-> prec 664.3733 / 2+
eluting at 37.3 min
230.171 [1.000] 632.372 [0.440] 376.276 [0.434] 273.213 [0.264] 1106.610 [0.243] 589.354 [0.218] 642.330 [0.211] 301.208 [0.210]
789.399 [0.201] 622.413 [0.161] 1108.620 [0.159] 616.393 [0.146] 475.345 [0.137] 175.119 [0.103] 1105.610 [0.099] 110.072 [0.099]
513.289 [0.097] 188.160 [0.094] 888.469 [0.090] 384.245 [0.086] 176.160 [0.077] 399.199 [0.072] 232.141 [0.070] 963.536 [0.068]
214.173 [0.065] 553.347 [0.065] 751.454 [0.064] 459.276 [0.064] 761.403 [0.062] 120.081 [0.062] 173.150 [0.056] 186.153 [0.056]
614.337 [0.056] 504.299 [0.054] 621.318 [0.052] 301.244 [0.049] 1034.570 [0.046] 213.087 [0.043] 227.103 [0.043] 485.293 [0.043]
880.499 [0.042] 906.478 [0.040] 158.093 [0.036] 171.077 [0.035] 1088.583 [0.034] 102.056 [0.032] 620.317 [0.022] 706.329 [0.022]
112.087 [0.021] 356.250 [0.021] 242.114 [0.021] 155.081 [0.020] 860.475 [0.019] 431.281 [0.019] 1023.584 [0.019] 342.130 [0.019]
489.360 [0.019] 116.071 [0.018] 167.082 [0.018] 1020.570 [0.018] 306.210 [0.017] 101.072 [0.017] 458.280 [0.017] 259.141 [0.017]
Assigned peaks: 230.171 [tag ion], 632.372 [precursor-CH4SO(2+)], 376.276 [y1], 273.213 [a1], 642.330 [b4-CH4SO], 301.208 [b1], 789.399 [b5-CH4SO], 622.413 [y3], 475.345 [y2], 513.289 [b3-CH4SO], 888.469 [b6-CH4SO], 384.245 [b2-CH4SO], 963.536 [y6-CH4SO], 751.454 [y4], 120.081 [immonium F], 880.499 [y5], 102.056 [immonium E], 706.329 [b4]
Shortlist: {"[TMT6plex]-AM[Oxidation]EEFVK[TMT6plex]": "near certain"}
Modified residues: a TMT 6/10/11-plex tag on the N-terminus, oxidation on M2 and a TMT 6/10/11-plex tag on K7
Elemental formula: C54[13C]8H100N10[15N]2O17S
Precursor error: +4.6 ppm
Explained intensity: 58%
Bond coverage: 6 of 6
From protein: LIM and cysteine-rich domains protein 1 (Lmcd1, Q8VEE1)
Location: 181-187
Taxon: Mus musculus
Order not fixed by the main ion series: none

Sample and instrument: Sample: Mus musculus. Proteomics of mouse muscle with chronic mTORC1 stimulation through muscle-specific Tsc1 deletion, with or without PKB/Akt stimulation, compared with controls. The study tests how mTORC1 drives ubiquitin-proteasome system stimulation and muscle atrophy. Experimental condition: material: skeletal muscle. Proteins were cut into peptides with trypsin. Analysis was carried out on Q Exactive HF.